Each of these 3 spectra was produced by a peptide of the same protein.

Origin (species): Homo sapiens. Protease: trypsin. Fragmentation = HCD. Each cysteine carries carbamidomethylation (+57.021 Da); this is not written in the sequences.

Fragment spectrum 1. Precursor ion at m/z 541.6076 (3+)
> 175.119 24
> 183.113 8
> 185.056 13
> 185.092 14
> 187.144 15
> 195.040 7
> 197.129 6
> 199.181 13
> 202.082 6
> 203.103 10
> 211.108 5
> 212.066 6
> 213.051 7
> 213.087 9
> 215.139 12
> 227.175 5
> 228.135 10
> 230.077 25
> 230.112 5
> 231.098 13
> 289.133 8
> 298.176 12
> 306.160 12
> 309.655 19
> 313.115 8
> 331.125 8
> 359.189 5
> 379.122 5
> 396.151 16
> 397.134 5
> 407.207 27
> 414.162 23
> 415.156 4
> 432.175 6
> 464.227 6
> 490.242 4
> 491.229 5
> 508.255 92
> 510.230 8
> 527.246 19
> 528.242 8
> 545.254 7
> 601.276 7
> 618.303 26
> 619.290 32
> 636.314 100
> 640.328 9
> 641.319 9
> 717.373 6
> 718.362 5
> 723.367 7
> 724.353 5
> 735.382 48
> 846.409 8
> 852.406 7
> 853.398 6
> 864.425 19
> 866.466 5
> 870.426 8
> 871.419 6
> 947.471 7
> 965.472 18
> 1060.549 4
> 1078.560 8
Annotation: {"175.12": "y1", "306.16": "y2", "407.21": "y3", "508.26": "y4", "636.31": "y5", "735.38": "y6", "864.43": "y7", "965.47": "y8", "1078.56": "y9", "230.08": "b2", "331.13": "b3", "432.18": "b4", "545.25": "b5", "289.13": "y2-NH3", "490.24": "y4-H2O", "491.23": "y4-NH3", "618.30": "y5-H2O", "619.29": "y5-NH3", "309.66": "y5-H2O^2+", "717.37": "y6-H2O", "718.36": "y6-NH3", "359.19": "y6-H2O^2+", "846.41": "y7-H2O", "947.47": "y8-H2O", "1060.55": "y9-H2O", "212.07": "b2-H2O", "213.05": "b2-NH3", "313.12": "b3-H2O", "414.16": "b4-H2O", "527.25": "b5-H2O", "640.33": "b6-H2O", "641.32": "b6-NH3", "870.43": "b8-H2O", "202.08": "a2", "185.09": "internal TT-H2O", "187.14": "internal TL-CO", "197.13": "internal TL-H2O", "199.18": "internal LL-CO", "203.10": "internal TT", "213.09": "internal TQ(+0.98)-H2O", "215.14": "internal TL", "227.18": "internal LL", "228.14": "internal VQ", "230.11": "internal QT", "231.10": "internal TQ(+0.98)"}
Best hit: DNTTLLTQ(+0.98)VQTTMR
Chance of being right: 99%

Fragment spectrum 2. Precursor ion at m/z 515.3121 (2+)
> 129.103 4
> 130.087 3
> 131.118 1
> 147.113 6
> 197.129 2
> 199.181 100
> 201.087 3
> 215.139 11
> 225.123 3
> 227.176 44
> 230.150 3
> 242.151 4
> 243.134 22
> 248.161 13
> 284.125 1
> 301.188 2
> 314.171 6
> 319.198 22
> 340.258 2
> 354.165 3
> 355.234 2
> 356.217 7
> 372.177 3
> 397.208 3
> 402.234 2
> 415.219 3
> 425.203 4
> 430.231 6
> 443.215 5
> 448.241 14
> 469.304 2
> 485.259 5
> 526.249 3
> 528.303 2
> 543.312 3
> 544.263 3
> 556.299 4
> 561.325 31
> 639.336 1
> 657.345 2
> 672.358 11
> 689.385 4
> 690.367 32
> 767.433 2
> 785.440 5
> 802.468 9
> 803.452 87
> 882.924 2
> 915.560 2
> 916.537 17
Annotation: {"147.11": "y1", "248.16": "y2", "319.20": "y3", "448.24": "y4", "561.33": "y5", "690.37": "y6", "803.45": "y7", "402.23": "y7^2+", "916.54": "y8", "227.18": "b2", "340.26": "b3", "469.30": "b4", "129.10": "y1-H2O", "130.09": "y1-NH3", "230.15": "y2-H2O", "301.19": "y3-H2O", "430.23": "y4-H2O", "543.31": "y5-H2O", "672.36": "y6-H2O", "785.44": "y7-H2O", "199.18": "a2", "201.09": "internal EA", "215.14": "internal LQ(+0.98)-CO", "243.13": "internal LQ(+0.98)", "314.17": "internal LEA", "354.17": "internal Q(+0.98)LE-H2O", "356.22": "internal LLQ(+0.98)", "372.18": "internal Q(+0.98)LE", "415.22": "internal LEAT", "443.22": "internal Q(+0.98)LEA", "485.26": "internal LQ(+0.98)LE"}
Best hit: LLLQ(+0.98)LEATK
Chance of being right: 99%

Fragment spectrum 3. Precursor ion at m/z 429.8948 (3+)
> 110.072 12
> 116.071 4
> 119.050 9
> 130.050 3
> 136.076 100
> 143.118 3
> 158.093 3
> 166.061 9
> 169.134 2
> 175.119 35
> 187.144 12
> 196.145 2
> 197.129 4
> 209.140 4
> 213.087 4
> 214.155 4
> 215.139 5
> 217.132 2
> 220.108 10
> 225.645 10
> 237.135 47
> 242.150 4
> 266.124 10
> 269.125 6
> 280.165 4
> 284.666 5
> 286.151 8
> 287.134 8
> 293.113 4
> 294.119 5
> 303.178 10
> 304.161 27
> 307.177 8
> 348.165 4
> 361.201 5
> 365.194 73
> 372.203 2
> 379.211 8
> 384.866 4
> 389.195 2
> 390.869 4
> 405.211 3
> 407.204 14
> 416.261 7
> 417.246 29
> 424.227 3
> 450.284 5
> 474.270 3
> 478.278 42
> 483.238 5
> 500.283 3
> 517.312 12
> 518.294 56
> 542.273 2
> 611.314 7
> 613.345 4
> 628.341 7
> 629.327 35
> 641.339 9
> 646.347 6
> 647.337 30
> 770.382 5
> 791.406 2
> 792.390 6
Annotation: {"175.12": "y1", "304.16": "y2", "417.25": "y3", "518.29": "y4", "647.34": "y5", "237.14": "b2", "365.19": "b3", "478.28": "b4", "641.34": "b5", "770.38": "b6", "158.09": "y1-NH3", "286.15": "y2-H2O", "287.13": "y2-NH3", "500.28": "y4-H2O", "629.33": "y5-H2O", "792.39": "y6-H2O", "348.17": "b3-NH3", "209.14": "a2", "450.28": "a4", "613.35": "a5", "187.14": "internal TI-CO", "197.13": "internal TI-H2O", "214.16": "internal QL-CO", "215.14": "internal TI", "242.15": "internal QL", "266.12": "internal HQ", "293.11": "internal YE", "379.21": "internal HQL", "405.21": "internal QLY", "542.27": "internal HQLY", "110.07": "immonium H", "136.08": "immonium Y"}
Best hit: VHQLYETIQ(+0.98)R
Chance of being right: 99%

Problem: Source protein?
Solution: Dynactin subunit 2 (DCTN2, Q13561).

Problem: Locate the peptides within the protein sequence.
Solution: LLLQLEATK (177-185), VHQLYETIQR (309-318), DNTTLLTQVQTTMR (366-379).

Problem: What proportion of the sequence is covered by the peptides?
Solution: The coverage comes to 33 of 401 residues, or 8%.